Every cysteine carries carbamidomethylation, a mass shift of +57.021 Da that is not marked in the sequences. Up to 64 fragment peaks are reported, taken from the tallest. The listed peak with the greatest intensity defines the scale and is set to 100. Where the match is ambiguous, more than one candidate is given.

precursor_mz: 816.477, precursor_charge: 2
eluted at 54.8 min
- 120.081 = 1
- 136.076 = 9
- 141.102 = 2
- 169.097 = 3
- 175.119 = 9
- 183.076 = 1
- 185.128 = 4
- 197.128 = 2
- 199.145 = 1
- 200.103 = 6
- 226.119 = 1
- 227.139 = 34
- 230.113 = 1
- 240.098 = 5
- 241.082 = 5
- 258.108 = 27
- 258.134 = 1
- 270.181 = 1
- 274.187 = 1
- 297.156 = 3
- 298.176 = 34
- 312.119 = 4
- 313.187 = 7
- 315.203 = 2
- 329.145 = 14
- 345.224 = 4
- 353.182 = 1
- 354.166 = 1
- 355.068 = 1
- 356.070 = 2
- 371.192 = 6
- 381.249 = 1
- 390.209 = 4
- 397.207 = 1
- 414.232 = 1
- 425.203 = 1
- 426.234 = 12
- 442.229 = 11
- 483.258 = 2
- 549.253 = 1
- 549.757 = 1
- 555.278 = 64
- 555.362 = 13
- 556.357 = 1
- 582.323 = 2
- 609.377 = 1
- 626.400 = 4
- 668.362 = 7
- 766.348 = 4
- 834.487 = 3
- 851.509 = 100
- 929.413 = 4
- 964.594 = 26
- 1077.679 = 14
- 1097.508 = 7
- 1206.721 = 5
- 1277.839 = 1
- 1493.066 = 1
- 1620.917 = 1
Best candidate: (+42.01)-ALAQEILPQAPIAVR
How sure: confident
Runners-up: none
PTMs: acetylation on the N-terminus; Formula: C74H126N20O21; Theoretical neutral mass: 1630.9406 Da; Cleavages seen: 11 of 14; Protein match: Enoyl-CoA hydratase domain-containing protein 2, mitochondrial (ECHDC2, Q86YB7); Position in protein: 226-240; Protein's organism: Homo sapiens; Order taken from the database: A1-L2, P8-Q9, P11-I12
Annotated peaks: 141.102 (int AP-CO), 169.097 (int AP), 175.119 (y1), 185.128 (int LA), 199.145 (a2), 200.103 (int AQ), 226.119 (int PQ), 227.139 (b2), 230.113 (int QE-CO), 240.098 (int QE-H2O), 258.108 (int QE), 270.181 (a3), 274.187 (y2), 297.156 (int PQA), 298.176 (b3), 313.187 (int LAQ), 329.145 (int AQE), 345.224 (y3), 353.182 (int QEI-H2O), 371.192 (int QEI), 381.249 (int PIAV), 426.234 (b4), 442.229 (int LAQE), 555.278 (b5), 555.362 (y5), 609.377 (y6-NH3), 626.400 (y6), 668.362 (b6), 834.487 (y8-NH3), 851.509 (y8), 964.594 (y9), 1077.679 (y10), 1206.721 (y11)

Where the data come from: Source organism: Homo sapiens. The proteins had been digested by trypsin. Fragmentation by HCD.